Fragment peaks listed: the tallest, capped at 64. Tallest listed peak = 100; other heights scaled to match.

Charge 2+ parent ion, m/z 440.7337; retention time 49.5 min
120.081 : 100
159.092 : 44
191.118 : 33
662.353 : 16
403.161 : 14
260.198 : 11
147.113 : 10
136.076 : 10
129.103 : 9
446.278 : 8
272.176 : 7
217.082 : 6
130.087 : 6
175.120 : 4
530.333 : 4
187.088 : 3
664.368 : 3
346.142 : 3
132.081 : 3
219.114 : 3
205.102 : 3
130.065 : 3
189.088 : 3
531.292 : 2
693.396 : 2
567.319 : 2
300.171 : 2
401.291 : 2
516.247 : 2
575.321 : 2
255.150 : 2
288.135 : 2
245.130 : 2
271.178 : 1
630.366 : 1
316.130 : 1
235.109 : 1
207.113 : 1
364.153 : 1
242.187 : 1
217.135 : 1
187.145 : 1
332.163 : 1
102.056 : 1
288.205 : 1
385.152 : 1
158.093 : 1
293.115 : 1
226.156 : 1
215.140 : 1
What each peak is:
- Imm-F, 120.08
- Imm-W, 159.09
- a2, 191.12
- y5, 662.35
- int SEW, 403.16
- y2, 260.20
- y1, 147.11
- y1-H2O, 129.10
- y3, 446.28
- int WL-CO, 272.18
- int SE, 217.08
- y1-NH3, 130.09
- int FSE-H2O, 346.14
- b2, 219.11
- int SE-CO, 189.09
- int WL, 300.17
- int SEWL, 516.25
- y4, 575.32
- b3-H2O, 288.14
- int EW, 316.13
- int FS, 235.11
- int FS-CO, 207.11
- int FSE, 364.15
- y2-H2O, 242.19
- Imm-E, 102.06
- int SEW-H2O, 385.15
Candidate peptides: {"AFSEWLK": "high, 99%"}
Formula: C43H61N9O11
Theoretical neutral mass: 879.4491 Da
Mass error: +4.3 ppm
Intensity explained: 84%
Backbone bonds with an ion: 5 of 6
From protein: Queuine tRNA-ribosyltransferase (tgt, A0A0B7GVY5)
Residues: 175-181
Measured neutral mass: 879.453 Da
Order not fixed by the main ion series: A1-F2
Probable co-eluting peptide: KPYAAVYEILR (3+, m/z 441.59): y1 175.12, b2 226.16, y2 288.21, y3 401.29, y4 530.33, b5 531.29, b6 630.37, y5 693.40

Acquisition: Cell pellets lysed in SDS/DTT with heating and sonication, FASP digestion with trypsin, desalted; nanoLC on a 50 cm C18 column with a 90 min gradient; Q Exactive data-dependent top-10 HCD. Recorded for this sample: material: cell pellet. The protein sample was treated with trypsin for digestion. The mass spectrometer used for acquisition was Q Exactive.